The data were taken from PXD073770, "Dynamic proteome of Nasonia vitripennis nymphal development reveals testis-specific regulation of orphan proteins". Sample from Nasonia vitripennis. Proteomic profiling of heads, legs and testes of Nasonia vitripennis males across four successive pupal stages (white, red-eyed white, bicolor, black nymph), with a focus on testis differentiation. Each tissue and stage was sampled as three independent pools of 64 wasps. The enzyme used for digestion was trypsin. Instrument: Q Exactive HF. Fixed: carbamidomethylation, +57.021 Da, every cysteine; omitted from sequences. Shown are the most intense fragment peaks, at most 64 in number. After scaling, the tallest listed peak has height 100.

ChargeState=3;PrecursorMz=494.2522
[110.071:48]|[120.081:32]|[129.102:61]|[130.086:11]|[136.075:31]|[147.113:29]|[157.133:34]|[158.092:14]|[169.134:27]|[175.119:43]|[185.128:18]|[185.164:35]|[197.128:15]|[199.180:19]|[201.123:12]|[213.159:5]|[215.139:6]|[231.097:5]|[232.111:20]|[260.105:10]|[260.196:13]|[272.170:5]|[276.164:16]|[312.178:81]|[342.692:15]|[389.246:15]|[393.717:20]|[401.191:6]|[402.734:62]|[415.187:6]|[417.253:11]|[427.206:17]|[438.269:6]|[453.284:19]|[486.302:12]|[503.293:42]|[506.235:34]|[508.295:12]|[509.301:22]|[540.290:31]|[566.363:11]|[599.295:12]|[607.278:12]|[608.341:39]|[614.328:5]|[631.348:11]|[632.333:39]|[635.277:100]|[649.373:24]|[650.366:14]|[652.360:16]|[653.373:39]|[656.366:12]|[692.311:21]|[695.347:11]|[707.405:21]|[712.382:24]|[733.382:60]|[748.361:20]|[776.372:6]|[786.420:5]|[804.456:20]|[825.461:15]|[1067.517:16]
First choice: RAYDEITENLTR
Probability correct: 0.99
Modified residues: none | Calculated monoisotopic mass: 1479.7318 Da | Precursor mass error: +2.0 ppm | Intensity explained: 29% | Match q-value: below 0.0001 | Observed mass: 1479.735 Da | Residues whose order the peaks leave open: R1-D4
Peak labels: 136.08: imm Y | 158.09: y1-NH3 | 175.12: y1 | 276.16: y2 | 389.25: y3 | 503.29: y4 | 506.24: b4 | 607.28: a5 | 614.33: y5-H2O | 632.33: y5 | 635.28: b5 | 733.38: y6 | 748.36: b6
Probably co-isolated: CVKPGGLLLIDHR, 3+, precursor 493.28. Ions: 260.11: b2 | 312.18: y2 | 427.21: y3 | 540.29: y4 | 599.30: b6 | 653.37: y5 | 712.38: b7 | 825.46: b8